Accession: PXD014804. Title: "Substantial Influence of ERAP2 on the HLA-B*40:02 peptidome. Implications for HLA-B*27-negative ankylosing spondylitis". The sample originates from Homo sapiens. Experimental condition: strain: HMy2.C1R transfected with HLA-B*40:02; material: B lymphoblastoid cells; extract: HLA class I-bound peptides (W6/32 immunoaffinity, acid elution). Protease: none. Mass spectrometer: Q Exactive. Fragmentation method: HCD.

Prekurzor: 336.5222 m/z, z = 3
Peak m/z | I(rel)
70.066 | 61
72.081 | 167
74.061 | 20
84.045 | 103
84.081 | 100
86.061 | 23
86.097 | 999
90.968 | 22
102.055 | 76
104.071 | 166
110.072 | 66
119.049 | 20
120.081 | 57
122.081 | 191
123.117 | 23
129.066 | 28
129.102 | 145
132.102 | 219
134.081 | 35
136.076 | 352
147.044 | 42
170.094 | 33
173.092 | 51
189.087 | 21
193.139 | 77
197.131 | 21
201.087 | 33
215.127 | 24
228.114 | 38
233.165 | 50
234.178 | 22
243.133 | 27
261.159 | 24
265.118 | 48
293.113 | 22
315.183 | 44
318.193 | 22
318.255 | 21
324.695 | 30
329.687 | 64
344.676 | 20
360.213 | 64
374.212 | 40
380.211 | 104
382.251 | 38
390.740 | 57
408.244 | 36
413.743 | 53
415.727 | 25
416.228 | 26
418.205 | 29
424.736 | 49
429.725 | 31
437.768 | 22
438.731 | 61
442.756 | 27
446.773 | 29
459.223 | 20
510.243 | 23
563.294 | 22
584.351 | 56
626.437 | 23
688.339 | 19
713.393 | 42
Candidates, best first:
- YERKVAEL - 80%
- something unlisted - 20%
Observed mass: 1006.545 Da
Labelled peaks: 132.102 = y1 +L, 293.113 = b2 +YE, 374.212 = b6++, 438.731 = b7++ +E, 243.133 = y2-H2O, 413.743 = y7-H2O++, 329.687 = b5-H2O++, 429.725 = b7-H2O++, 265.118 = a2, 173.092 = int AE-CO, 201.087 = int AE, 72.081 = Imm-V, 84.045 = Imm-E-H2O, 84.081 = Imm-K-NH3, 86.097 = Imm-L/I, 102.055 = Imm-E, 136.076 = Imm-Y